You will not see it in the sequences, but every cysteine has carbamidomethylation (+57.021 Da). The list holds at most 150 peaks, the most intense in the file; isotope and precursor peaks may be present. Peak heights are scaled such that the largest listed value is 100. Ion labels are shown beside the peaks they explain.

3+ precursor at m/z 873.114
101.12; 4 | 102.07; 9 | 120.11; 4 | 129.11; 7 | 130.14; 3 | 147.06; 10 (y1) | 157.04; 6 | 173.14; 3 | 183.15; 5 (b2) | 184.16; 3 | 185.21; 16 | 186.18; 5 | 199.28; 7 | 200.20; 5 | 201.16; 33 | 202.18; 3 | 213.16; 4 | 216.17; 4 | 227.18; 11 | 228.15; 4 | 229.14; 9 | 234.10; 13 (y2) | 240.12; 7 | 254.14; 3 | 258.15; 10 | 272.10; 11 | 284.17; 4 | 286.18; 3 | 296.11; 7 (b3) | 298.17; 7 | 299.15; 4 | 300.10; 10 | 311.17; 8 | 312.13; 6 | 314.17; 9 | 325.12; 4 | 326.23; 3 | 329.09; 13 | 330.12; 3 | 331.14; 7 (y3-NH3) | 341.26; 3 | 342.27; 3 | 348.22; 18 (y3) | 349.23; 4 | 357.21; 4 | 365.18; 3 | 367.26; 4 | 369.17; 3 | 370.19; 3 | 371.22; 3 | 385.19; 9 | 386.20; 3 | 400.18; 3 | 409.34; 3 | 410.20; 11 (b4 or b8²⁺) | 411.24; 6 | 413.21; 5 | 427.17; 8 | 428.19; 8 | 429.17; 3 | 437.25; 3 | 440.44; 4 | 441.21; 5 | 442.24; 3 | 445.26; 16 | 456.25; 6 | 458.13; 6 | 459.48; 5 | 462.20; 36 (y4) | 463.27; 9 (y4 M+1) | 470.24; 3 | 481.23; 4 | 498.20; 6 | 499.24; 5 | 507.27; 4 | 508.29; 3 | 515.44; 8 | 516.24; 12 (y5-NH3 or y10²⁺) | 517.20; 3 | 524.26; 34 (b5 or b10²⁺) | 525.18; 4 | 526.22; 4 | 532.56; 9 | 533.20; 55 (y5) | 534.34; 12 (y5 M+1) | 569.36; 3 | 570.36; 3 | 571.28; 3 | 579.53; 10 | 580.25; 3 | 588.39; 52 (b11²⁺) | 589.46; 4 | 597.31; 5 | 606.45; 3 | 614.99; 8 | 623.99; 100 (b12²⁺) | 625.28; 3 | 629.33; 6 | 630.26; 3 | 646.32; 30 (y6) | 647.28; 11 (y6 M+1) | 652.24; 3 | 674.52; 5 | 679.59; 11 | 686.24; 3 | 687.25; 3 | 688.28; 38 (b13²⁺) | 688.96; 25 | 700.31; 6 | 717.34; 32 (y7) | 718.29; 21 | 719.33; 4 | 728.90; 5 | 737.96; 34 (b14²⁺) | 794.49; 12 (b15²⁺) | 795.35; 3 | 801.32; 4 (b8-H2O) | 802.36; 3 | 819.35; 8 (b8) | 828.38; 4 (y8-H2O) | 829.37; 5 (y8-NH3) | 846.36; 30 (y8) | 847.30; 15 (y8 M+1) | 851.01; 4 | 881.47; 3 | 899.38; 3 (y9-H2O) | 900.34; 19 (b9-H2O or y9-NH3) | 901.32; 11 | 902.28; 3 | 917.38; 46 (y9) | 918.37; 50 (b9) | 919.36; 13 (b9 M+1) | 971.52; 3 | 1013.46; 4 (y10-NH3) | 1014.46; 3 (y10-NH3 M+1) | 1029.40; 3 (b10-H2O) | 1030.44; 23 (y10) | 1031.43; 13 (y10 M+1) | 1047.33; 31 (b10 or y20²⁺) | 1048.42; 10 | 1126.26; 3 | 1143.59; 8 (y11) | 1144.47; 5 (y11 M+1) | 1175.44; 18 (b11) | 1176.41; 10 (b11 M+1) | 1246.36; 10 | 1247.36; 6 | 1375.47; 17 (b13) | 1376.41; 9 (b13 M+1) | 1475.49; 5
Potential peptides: {"(-17.03)-QALNNGHTVEQAEVLLAEALANNSK": "99%"}
Modified residues: cyclisation to pyroglutamate on the N-terminus
Monoisotopic mass: 2616.3144 Da
Bonds covered: 18 of 24
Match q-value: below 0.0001
Protein: Uncharacterized protein (SPN3US_0038, G5DED1)
Taxon: Salmonella phage
Order not shown by the fragments: Q1-A2, N4-T8, E10-Q11

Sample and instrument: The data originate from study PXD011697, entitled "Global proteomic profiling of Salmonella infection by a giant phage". The sample is from Salmonella phage SPN3US. Sample conditions: material: cells; medium: M9CA medium with glucose. Enzyme: trypsin. Spectra from Orbitrap Fusion Lumos. MS2 resolution: low (0.5 m/z tolerance).